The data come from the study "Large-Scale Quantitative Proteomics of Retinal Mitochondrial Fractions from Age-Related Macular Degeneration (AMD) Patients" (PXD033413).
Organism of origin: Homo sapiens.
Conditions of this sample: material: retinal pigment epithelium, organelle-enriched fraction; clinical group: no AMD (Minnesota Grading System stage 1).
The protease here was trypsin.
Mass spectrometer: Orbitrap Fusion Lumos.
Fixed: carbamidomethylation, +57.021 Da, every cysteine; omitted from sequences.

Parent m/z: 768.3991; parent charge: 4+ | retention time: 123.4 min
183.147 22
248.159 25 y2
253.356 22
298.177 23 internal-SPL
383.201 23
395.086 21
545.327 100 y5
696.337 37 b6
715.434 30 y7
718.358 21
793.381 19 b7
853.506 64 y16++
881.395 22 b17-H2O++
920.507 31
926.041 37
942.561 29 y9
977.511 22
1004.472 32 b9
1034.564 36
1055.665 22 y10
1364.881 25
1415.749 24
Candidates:
- YGYKPSPPNGCGSPLFGVHLNIGIPSLTK, 90%
Modified residues: only the fixed ones
Formula: C141H216N36O39S
Monoisotopic mass: 3069.5746 Da
Mass error: -2.4 ppm
Intensity explained: 59%
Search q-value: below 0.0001
Residues whose order the peaks leave open: Y1-S6, P8-N9, G10-S13, P14-H19, N21-I22, G23-I24, P25-L27, T28-K29